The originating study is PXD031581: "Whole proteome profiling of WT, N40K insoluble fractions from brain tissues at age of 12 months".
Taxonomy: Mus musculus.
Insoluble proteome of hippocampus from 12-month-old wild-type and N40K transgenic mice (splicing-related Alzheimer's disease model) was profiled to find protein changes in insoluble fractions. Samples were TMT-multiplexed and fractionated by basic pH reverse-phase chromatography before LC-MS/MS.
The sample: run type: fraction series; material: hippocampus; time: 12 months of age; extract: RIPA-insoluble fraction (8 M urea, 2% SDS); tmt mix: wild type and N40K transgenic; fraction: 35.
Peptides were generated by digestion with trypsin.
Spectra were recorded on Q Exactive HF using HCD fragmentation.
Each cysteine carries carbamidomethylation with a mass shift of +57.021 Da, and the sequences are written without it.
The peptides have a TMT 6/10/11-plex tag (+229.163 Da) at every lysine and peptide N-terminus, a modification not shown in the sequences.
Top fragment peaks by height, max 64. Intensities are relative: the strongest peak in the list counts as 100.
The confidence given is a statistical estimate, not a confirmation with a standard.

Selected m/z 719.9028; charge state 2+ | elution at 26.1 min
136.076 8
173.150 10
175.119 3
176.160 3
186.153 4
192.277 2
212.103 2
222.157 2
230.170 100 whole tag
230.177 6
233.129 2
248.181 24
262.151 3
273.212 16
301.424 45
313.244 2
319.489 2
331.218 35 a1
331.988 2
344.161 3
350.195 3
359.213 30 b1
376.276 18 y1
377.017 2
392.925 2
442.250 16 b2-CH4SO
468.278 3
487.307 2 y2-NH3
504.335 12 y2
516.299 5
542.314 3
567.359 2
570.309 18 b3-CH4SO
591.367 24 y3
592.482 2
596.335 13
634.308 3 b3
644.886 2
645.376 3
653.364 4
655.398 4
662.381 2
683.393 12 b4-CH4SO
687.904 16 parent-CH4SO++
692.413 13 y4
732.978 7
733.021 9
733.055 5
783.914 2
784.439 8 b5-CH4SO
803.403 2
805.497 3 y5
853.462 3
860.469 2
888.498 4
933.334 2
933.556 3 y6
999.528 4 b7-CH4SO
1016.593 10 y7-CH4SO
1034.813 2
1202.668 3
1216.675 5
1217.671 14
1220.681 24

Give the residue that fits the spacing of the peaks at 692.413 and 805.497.
The residue matching the gap of 113.084 is leucine or isoleucine (L/I), residue mass 113.084.

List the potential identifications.
* EM[Oxidation]QLTSQK (confident, 99%)